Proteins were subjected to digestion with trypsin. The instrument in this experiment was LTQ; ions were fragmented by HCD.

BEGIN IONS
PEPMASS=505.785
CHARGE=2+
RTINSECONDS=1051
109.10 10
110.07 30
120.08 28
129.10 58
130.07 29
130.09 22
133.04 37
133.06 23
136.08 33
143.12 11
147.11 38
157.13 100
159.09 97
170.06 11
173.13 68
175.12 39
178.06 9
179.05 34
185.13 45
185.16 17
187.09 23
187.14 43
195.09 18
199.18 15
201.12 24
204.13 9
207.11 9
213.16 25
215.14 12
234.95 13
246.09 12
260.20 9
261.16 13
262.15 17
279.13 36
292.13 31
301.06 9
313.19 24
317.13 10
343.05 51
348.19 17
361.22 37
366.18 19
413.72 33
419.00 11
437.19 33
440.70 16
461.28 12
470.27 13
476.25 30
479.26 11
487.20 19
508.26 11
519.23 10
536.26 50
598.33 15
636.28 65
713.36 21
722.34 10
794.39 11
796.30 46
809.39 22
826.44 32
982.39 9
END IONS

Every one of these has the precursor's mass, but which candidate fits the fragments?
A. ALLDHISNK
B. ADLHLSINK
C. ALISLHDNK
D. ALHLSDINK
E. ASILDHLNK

Answer A: ALLDHISNK. The counts of b and y ions that match are 10 for A, 4 for B, 7 for C, 6 for D and 3 for E.

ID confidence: confident
Identified fragments:
147.11 → y1
261.16 → y2
348.19 → y3
461.28 → y4
598.33 → y5
713.36 → y6
826.44 → y7
413.72 → y7(2+)
470.27 → y8(2+)
185.13 → b2
129.10 → y1-H2O
130.09 → y1-NH3
157.13 → a2
366.18 → int(LDH)
479.26 → int(LLDH)
110.07 → immonium H
Probably mixed in: GHNGAVWC[Carbamidomethyl]C[Carbamidomethyl]DVSR (3+), giving y1 175.12, b2 195.09, y2 262.15, y3 361.22, b5 437.19, y4 476.25, b6 536.26, y5 636.28, b7 722.34, y6 796.30, y7 982.39